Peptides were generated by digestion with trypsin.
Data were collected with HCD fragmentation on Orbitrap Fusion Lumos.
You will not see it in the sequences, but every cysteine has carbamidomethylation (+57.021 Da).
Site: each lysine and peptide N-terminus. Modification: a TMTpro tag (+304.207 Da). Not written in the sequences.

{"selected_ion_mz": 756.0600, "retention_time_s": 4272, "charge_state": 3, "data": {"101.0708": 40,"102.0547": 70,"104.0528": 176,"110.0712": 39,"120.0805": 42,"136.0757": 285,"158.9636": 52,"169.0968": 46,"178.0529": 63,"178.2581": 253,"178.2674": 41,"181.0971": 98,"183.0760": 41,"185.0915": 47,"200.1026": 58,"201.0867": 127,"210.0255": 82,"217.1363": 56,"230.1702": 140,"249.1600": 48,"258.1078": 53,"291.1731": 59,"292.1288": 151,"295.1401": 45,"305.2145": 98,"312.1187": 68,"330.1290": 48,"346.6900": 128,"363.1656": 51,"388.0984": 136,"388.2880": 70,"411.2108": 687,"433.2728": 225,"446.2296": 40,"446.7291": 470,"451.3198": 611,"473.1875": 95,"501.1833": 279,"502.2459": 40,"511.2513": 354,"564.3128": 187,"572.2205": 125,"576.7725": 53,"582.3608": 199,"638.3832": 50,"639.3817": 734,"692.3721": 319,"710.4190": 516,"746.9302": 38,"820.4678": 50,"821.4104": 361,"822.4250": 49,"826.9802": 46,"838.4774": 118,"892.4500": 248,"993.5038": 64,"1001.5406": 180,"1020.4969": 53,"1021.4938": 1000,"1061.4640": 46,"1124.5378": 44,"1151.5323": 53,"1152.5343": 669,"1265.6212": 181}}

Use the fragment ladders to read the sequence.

Given a precursor m/z of 756.0600 and a charge of 3+, the neutral mass equals 2265.158 Da.

With water plus a proton (19.018) as the starting point, the y ladder from the C-terminus reads:
y1 451.3198: +432.3020 = K(+304.21)
y2 582.3608: +131.0410 = M
y3 639.3817: +57.0209 = G
y4 710.4190: +71.0373 = A
y5 838.4774: +128.0584 = Q
y6 1001.5406: +163.0632 = Y
What is left from the last y ion to MH+: 1264.62 = a gap of unknown composition

Reading from the N-terminal end, the b series starts at a proton (1.007):
b1 433.2728: +432.2655 = Q with the terminal +304.21
b2 564.3128: +131.0400 = M
b3 692.3721: +128.0593 = Q
b4 821.4104: +129.0383 = E
b5 892.4500: +71.0396 = A
b6 1021.4938: +129.0438 = E
b7 1152.5343: +131.0405 = M
b8 1265.6212: +113.0869 = L/I

For the matched peptide, QMQEAEMIYQAGMK, the calculated mass is 2265.145 Da. Telling L from I takes more than these masses.

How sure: 0.99
Annotation:
1021.4938,b6
639.3817,y3
1152.5343,b7
451.3198,y1
710.4190,y4
821.4104,b4
692.3721,b3
136.0757,Imm-Y
892.4500,b5
433.2728,b1
582.3608,y2
564.3128,b2
1265.6212,b8
1001.5406,y6
104.0528,Imm-M
292.1288,int. YQ
201.0867,int. EA
838.4774,y5
305.2145,cleaved tag
102.0547,Imm-E
312.1187,int. EAE-H2O
993.5038,a6
200.1026,int. QA
258.1078,int. QE
363.1656,int. YQA
330.1290,int. EAE
1124.5378,a7
183.0760,int. EA-H2O
101.0708,Imm-Q